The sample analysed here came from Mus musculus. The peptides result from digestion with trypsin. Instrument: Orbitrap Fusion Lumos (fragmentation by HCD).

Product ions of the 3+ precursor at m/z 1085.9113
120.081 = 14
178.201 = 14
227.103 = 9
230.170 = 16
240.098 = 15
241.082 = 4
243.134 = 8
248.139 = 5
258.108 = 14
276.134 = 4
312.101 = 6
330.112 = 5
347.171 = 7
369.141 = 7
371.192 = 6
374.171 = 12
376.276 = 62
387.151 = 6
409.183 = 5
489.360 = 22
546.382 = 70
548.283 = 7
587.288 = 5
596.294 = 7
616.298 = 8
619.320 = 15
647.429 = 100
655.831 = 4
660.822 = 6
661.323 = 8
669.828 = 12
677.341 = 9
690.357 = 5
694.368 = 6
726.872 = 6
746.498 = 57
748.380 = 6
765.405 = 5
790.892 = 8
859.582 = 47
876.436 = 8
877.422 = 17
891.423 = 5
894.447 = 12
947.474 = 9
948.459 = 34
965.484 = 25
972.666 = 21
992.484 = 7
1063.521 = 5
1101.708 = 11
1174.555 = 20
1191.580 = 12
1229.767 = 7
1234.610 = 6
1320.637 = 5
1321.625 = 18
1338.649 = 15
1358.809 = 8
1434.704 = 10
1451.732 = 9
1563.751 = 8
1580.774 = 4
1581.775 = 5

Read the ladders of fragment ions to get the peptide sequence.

Precursor record: m/z 1085.9113 | charge 3+ | neutral mass 3254.712 Da.

y series | from C-terminus | start H2O + H+ (19.018):
y1 376.276: +357.258 = K(+229.16)
y2 489.360: +113.084 = L/I
y3 546.382: +57.022 = G
y4 647.429: +101.047 = T
y5 746.498: +99.069 = V
y6 859.582: +113.084 = L/I
y7 972.666: +113.084 = L/I
y8 1101.708: +129.042 = E
y9 1229.767: +128.059 = Q
y10 1358.809: +129.042 = E
From: last y ion; to: whole peptide (MH+); difference: 1896.91 = a stretch of undetermined residues

The b ladder begins at 1.007 (a proton) and is read from the N-terminus:
b2 276.134: +275.127 = maybe F + Q; order not shown
b3 347.171: +71.037 = A
b 694.368: +347.197 = a stretch of undetermined residues
b 765.405: +71.037 = A
b 894.447: +129.042 = E
b 965.484: +71.037 = A
b 1191.580: +226.096 = maybe E + P; order not shown
b 1338.649: +147.069 = F
b 1451.732: +113.083 = L/I
b 1580.774: +129.042 = E

From b 1580.774, y 1358.809 and the neutral mass: 317.14 = a stretch of undetermined residues

Sequence with mass gaps: [275.127 Da]A[347.197 Da]AEA[226.096 Da]FLE[317.14 Da]EQELLVTGLK(+229.16). L = Leu or Ile.

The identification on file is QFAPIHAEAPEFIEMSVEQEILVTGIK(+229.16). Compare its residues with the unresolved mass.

The gap of 275.127 is QF, calculated 275.127.
The gap of 347.197 is PIH, calculated 347.196.
The gap of 226.096 is PE, calculated 226.095.
The gap of 317.14 is MSV, calculated 317.141.
Whole peptide: calculated 3254.710 Da, measured 3254.712.

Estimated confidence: secure, 99%
Labelled peaks: 120.081 is immonium F, 227.103 is PE internal, 230.170 is tag ion, 240.098 is EQ-H2O internal, 243.134 is IE internal, 248.139 is a2, 258.108 is EQ internal, 276.134 is b2, 347.171 is b3, 369.141 is EQE-H2O internal, 371.192 is QEI internal, 374.171 is PEF internal, 376.276 is y1, 387.151 is EQE internal, 409.183 is HAEA internal, 489.360 is y2, 546.382 is y3, 548.283 is PIHAE internal, 587.288 is b11-H2O^2, 596.294 is b11^2, 616.298 is PEFIE internal, 619.320 is PIHAEA internal, 647.429 is y4, 660.822 is b12-H2O^2, 661.323 is b12-H2O^2 isotope, 669.828 is b12^2, 677.341 is b6-NH3, 694.368 is b6, 746.498 is y5, 748.380 is b7-NH3, 765.405 is b7, 790.892 is b14^2, 859.582 is y6, 876.436 is b8-H2O, 877.422 is b8-NH3, 894.447 is b8, 947.474 is b9-H2O, 948.459 is b9-NH3, 965.484 is b9, 972.666 is y7, 1101.708 is y8, 1174.555 is b11-NH3, 1191.580 is b11, 1229.767 is y9, 1320.637 is b12-H2O, 1321.625 is b12-NH3, 1338.649 is b12, 1358.809 is y10, 1434.704 is b13-NH3, 1451.732 is b13, 1563.751 is b14-NH3, 1580.774 is b14, 1581.775 is b14 isotope